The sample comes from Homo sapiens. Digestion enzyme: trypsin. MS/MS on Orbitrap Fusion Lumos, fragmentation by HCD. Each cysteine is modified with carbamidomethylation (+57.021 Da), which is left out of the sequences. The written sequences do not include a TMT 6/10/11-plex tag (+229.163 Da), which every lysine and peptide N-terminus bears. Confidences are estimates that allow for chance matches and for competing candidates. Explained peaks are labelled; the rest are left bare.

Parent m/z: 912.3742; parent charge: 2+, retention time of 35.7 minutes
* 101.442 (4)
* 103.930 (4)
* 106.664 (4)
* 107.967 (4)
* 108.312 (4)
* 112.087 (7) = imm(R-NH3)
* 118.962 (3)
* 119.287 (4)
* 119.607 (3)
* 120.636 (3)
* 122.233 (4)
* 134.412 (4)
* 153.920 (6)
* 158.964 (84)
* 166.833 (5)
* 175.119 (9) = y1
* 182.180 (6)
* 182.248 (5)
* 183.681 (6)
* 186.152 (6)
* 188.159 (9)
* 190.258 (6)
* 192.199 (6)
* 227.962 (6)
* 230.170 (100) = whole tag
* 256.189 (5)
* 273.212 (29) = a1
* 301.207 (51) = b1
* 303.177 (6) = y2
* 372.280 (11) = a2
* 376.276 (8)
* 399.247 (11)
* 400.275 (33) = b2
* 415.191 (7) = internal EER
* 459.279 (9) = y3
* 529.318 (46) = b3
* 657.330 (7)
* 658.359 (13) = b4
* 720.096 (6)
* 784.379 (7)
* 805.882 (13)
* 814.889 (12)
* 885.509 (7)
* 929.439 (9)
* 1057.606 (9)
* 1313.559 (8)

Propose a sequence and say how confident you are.
AVEES(+79.97)S(+79.97)DEERQR, probability 99%

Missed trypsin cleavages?
1, after R10.

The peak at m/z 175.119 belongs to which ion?
Peak at m/z 175.119, assigned y1: the last residue (R), charge 1+.

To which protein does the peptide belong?
HIRA-interacting protein 3 (HIRIP3, Q9BW71), residues 138 to 149.